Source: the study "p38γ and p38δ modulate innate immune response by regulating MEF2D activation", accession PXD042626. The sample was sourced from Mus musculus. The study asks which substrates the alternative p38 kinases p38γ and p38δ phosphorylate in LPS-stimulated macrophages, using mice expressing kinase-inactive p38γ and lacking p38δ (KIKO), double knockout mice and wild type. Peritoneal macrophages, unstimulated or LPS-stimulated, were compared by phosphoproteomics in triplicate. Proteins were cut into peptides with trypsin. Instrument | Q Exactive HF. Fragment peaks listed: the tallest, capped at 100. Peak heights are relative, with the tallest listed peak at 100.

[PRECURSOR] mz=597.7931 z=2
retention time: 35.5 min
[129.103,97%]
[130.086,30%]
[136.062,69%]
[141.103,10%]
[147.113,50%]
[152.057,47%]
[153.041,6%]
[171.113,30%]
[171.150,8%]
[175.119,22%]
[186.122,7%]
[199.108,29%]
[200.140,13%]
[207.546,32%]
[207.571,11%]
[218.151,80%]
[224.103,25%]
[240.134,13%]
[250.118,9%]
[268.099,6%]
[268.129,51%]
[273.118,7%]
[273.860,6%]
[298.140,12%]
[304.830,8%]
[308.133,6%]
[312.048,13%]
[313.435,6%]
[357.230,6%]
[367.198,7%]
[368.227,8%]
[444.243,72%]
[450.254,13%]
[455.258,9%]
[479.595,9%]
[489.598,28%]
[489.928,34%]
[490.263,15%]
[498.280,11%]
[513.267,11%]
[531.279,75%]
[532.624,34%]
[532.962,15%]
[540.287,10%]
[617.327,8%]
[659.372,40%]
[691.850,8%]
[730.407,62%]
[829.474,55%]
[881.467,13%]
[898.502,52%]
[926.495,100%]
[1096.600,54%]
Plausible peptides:
1. TPS[Phospho]VAKSPEAK | 99%
Calculated monoisotopic mass: 1193.5693 Da
Share of listed intensity explained: 53%
Cleavages seen: 8 of 10
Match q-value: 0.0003
From protein: Ena/VASP-like protein (Evl, P70429)
Order not shown by the fragments: T1-P2, P8-E9
Explained peaks: 129.103 = y1-18 | 130.086 = y1-17 | 147.113 = y1 | 171.113 = a2 | 199.108 = b2 | 200.140 = y2-18 | 218.151 = y2 | 268.129 = b3-98 | 298.140 = internal-PEA | 367.198 = b4-98 | 444.243 = y4 | 498.280 = y10-98^2 | 513.267 = y5-18 | 531.279 = y5 | 659.372 = y6 | 730.407 = y7 | 829.474 = y8 | 898.502 = y9-98